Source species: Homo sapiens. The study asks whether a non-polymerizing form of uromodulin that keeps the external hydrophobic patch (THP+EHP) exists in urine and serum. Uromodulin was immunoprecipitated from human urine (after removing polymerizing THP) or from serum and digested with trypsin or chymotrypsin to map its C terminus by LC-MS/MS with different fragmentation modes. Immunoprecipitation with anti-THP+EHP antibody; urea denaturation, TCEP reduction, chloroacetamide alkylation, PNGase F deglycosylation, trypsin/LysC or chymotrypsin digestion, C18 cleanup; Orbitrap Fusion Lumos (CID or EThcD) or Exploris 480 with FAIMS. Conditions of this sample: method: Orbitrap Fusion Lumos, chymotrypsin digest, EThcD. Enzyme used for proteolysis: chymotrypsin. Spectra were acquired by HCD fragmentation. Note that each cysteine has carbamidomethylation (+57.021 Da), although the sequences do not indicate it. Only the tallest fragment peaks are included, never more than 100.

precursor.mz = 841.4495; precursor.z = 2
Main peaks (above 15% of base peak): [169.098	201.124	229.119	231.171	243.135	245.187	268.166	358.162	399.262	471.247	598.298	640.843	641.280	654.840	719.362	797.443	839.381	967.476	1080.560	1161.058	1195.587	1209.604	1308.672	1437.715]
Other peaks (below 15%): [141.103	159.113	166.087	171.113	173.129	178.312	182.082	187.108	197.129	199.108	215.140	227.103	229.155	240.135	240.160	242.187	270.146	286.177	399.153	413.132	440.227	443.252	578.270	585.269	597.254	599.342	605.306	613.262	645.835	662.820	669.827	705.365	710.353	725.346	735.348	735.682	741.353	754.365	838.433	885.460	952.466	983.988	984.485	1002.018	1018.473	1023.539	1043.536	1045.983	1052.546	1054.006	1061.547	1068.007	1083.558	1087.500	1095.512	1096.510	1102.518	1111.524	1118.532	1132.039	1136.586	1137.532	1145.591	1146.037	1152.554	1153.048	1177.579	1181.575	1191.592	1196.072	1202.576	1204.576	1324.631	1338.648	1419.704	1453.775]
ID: VEELKPTPEGDLEIL (secure)
Bond coverage: 10 of 14
Source protein: Beta-lactoglobulin (LGB, P02754)
Protein positions: 59-73
Protein's organism: Bos taurus
Order not fixed by the main ion series: V1-E2, P6-T7, P8-E9
Ions assigned:
245.19	y2
885.46	y8
1083.56	y10
1453.78	y13
229.12	b2
358.16	b3
471.25	b4
599.34	b5
797.44	b7
1023.54	b9
1080.56	b10
1195.59	b11
598.30	b11++
1308.67	b12
654.84	b12++
1437.72	b13
719.36	b13++
1177.58	b11-H2O
645.84	b12-H2O++
1419.70	b13-H2O
710.35	b13-H2O++
201.12	a2
443.25	a4
171.11	int(PT-CO)
199.11	int(PT)
215.14	int(EL-CO)
227.10	int(PE)
242.19	int(LK)
243.14	int(EL)
399.15	int(PEGD)
597.25	int(PTPEGD)
641.28	int(PEGDLE)